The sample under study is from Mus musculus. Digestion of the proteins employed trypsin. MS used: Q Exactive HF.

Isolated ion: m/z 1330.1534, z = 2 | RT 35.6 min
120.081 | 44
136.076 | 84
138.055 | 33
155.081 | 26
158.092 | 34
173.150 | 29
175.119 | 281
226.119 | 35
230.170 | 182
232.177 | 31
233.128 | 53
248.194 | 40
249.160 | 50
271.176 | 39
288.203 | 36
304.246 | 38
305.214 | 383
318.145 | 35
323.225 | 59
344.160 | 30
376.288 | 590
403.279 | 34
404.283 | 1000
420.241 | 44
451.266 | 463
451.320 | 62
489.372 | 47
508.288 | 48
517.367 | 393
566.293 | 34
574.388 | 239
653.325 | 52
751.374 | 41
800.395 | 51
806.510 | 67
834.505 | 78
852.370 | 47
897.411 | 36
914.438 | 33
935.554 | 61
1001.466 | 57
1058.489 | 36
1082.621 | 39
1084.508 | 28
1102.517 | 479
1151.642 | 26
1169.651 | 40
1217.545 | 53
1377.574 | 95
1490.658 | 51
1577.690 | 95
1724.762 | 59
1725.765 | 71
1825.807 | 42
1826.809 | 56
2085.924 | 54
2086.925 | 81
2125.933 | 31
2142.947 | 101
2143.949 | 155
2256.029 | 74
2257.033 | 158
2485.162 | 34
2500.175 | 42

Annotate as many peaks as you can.
y1+ +R at 175.119 | y2+ +I at 288.203 | y3+ +Y at 451.266 | y4+ +D at 566.293 | y5+ +S at 653.325 | y6+ +F at 800.395 | y7+ +N at 914.438 | y8+ +S at 1001.466 | y9+ +T at 1102.517 | y10+ +D at 1217.545 | y11+ +C[+57.0215] at 1377.574 | y12+ +I at 1490.658 | y13+ +S at 1577.690 | y14+ +F at 1724.762 | y15+ +T at 1825.807 | y17+ +PY at 2085.924 | y18+ +G at 2142.947 | y19+ +L at 2256.029 | b1+ +[+304.2071]-V at 404.283 | b2+ +L at 517.367 | b3+ +G at 574.388 | b5+ +PY at 834.505 | b6+ +T at 935.554 | b7+ +F at 1082.621 | b8+ +S at 1169.651 | y1-NH3+ at 158.092 | y2-NH3+ at 271.176 | y7-NH3+ at 897.411 | y9-H2O+ at 1084.508 | y18-NH3+ at 2125.933 | b8-H2O+ at 1151.642 | a1+ at 376.288 | a2+ at 489.372 | a5+ at 806.510 | internal GP at 155.081 | internal GPY at 318.145 | F immonium at 120.081 | Y immonium at 136.076 | whole tag at 305.214 | y14+ 13C at 1725.765 | y15+ 13C at 1826.809 | y17+ 13C at 2086.925 | y18+ 13C at 2143.949 | y19+ 13C at 2257.033

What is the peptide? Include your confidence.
{"[+304.2071]-VLGPYTFSIC[+57.0215]DTSNFSDYIR": 0.99}

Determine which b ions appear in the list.
b1, b2, b3, b5, b6, b7 and b8.

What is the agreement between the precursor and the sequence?
Calc. m/z 1330.1553, error -1.4 ppm.

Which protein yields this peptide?
Ubiquitin-like modifier-activating enzyme 1 (Uba1, Q02053), residues 269 to 288.